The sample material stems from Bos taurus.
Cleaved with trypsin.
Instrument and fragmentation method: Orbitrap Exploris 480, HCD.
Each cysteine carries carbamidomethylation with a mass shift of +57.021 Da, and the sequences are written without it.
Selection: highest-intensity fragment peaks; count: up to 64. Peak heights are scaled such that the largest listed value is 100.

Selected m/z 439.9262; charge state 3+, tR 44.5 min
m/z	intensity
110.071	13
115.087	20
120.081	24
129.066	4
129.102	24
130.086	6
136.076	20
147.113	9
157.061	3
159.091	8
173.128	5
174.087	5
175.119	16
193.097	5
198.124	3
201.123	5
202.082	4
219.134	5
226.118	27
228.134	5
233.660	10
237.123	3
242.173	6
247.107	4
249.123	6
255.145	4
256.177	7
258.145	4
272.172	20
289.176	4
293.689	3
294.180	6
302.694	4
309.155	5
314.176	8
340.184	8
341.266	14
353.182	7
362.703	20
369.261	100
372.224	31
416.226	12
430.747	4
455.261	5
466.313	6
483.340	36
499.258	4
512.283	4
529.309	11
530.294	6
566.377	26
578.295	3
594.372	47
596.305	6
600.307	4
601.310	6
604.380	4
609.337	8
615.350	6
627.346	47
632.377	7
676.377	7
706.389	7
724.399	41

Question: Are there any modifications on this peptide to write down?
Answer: No modification to report.

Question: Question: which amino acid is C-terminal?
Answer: K, lysine.

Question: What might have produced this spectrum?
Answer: RVLPQPPGTPQK
Certainty: almost certain, 99%

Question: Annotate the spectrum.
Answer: 120.081 [b2-NH3(2+)], 129.102 [y1-H2O], 130.086 [y1-NH3], 147.113 [y1], 198.124 [PQ-CO internal], 226.118 [PQ internal], 228.134 [y4-H2O(2+)], 233.660 [b4(2+)], 256.177 [b2], 258.145 [y2-NH3], 289.176 [b5-NH3(2+)], 314.176 [y6(2+)], 341.266 [a3], 353.182 [PPGT internal], 362.703 [y7(2+)], 369.261 [b3], 372.224 [y3], 455.261 [y4-H2O], 466.313 [b4], 512.283 [y5-H2O], 530.294 [y5], 566.377 [a5], 578.295 [PQPPGT internal], 594.372 [b5], 609.337 [y6-H2O], 627.346 [y6], 706.389 [y7-H2O], 724.399 [y7]